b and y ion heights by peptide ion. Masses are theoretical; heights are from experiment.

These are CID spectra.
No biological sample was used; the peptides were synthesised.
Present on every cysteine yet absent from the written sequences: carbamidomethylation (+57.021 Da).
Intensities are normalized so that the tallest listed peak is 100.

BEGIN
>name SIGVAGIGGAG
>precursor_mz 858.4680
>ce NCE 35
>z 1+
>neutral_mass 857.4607
#mass, Intensity, ion
374.203, 5, y5
428.250, 3, b5
431.225, 29, y6
485.272, 8, b6
502.262, 43, y7
598.356, 46, b7
601.330, 8, y8
655.377, 18, b8
658.352, 57, y9
712.399, 22, b9
783.436, 100, b10
END

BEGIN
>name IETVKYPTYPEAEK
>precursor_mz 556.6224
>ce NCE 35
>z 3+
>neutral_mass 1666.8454
#mass, Intensity, ion
243.134, 14, b2
287.148, 3, y5^2
344.182, 2, b3
347.193, 2, y3
368.679, 3, y6^2
443.250, 2, b4
466.758, 3, b8^2
467.729, 4, y8^2
476.235, 1, y4
548.290, 11, b9^2
549.261, 1, y9^2
573.288, 11, y5
613.309, 4, y10^2
662.843, 4, y11^2
713.367, 100, y12^2
734.408, 31, b6
736.351, 6, y6
761.377, 2, b13^2
777.888, 7, y13^2
837.399, 1, y7
932.509, 2, b8
934.452, 1, y8
1097.515, 1, y9
END

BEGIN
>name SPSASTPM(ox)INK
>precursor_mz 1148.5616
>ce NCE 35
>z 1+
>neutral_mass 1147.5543
#mass, Intensity, ion
374.240, 2, y3
531.241, 4, b6
618.328, 100, y5
719.376, 10, y6
775.329, 3, b8
806.408, 25, y7
877.445, 15, y8
888.413, 20, b9
964.477, 47, y9
1002.456, 11, b10
1061.530, 1, y10
END

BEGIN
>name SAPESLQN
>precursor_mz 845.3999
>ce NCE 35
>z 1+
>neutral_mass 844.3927
#mass, Intensity, ion
374.203, 2, y3
461.235, 2, y4
472.204, 1, b5
585.288, 13, b6
687.331, 100, y6
713.346, 23, b7
END

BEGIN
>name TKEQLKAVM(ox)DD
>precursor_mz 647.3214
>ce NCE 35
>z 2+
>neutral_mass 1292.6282
#mass, Intensity, ion
230.150, 6, b2
249.072, 4, y2
396.107, 12, y3
400.237, 4, b7^2
404.199, 3, y7^2
449.771, 3, b8^2
487.251, 9, b4
495.176, 9, y4
523.289, 30, b9^2
532.750, 22, y9^2
566.213, 24, y5
580.803, 100, b10^2
596.798, 16, y10^2
600.335, 12, b5
694.308, 12, y6
728.430, 25, b6
799.467, 16, b7
807.392, 18, y7
898.536, 21, b8
935.450, 10, y8
1045.571, 7, b9
1064.493, 22, y9
END

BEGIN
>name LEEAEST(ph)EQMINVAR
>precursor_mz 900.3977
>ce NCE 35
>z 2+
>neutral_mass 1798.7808
#mass, Intensity, ion
345.224, 11, y3
372.177, 7, b3
416.229, 2, y7^2
443.214, 8, b4
459.267, 100, y4
480.750, 2, y8^2
571.257, 3, y9^2
572.352, 67, y5
659.288, 8, b6
679.294, 2, y11^2
703.392, 53, y6
714.813, 5, y12^2
779.334, 10, y13^2
831.451, 49, y7
840.302, 3, b7
843.856, 10, y14^2
960.493, 13, y8
969.345, 7, b8
1097.403, 13, b9
1141.507, 10, y9
1228.539, 39, y10
1341.528, 33, b11
1357.582, 4, y11
1428.619, 10, y12
1455.571, 7, b12
1554.639, 14, b13
1557.661, 1, y13
1625.676, 6, b14
END